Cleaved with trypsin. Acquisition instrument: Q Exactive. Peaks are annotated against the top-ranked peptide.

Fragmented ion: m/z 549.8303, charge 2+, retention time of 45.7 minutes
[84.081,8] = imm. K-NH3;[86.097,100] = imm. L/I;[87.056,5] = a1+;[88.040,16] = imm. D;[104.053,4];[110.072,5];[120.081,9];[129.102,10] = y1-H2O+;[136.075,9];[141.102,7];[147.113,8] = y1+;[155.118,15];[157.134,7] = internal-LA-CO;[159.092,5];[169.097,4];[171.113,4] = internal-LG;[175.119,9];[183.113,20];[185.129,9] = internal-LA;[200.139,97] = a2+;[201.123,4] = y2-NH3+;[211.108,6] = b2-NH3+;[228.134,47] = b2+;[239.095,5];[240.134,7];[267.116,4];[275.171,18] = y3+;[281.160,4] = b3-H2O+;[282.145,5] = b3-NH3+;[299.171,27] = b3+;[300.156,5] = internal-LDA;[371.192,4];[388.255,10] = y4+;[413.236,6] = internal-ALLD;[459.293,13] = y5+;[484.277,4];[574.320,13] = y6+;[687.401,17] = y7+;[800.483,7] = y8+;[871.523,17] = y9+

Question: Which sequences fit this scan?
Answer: NLALLDALGAK [99%]